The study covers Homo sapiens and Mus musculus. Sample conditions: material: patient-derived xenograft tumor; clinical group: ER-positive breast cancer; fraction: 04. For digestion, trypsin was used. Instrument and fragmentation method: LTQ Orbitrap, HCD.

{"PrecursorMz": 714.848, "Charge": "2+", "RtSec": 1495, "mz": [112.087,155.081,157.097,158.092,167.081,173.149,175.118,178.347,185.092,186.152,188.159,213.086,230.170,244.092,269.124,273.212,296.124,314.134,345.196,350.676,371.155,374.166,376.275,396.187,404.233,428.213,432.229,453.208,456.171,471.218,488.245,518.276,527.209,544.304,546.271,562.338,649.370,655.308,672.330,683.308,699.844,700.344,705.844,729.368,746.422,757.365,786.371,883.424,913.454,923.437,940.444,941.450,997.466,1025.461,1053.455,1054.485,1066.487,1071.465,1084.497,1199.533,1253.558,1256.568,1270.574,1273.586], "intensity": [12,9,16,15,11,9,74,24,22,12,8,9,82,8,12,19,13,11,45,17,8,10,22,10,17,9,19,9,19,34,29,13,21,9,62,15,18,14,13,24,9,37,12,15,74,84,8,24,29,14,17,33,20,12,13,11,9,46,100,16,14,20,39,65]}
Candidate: (+229.16)-DSGGPGGPSPSER, 0.99
Modifications: a TMT 6/10/11-plex tag on the N-terminus
Calculated monoisotopic mass: 1427.6844 Da
Share of listed intensity explained: 62%
Cleavages seen: 9 of 12
From protein: Egl nine homolog 1 (EGLN1, Q9GZT9)
Stretches of unproven order: P8-S9, P10-E12
Assigned peaks: 112.087 (immonium R-NH3), 155.081 (int GP), 157.097 (int PS-CO), 158.092 (y1-NH3), 167.081 (int PS-H2O), 175.118 (y1), 185.092 (int PS), 230.170 (intact tag), 269.124 (int GGPG), 296.124 (int PSE-H2O), 314.134 (int PSE), 345.196 (b1), 374.166 (y3-NH3), 396.187 (int PGGPS), 404.233 (a2), 432.229 (b2), 471.218 (y4-NH3), 488.245 (y4), 518.276 (a4), 546.271 (b4), 655.308 (y6-NH3), 672.330 (y6), 700.344 (b6), 705.844 (precursor-H2O 2+), 729.368 (a7), 757.365 (b7), 786.371 (y8), 883.424 (y9), 913.454 (a9), 923.437 (b9-H2O), 940.444 (y10), 941.450 (b9), 997.466 (y11), 1066.487 (y12-H2O), 1084.497 (y12)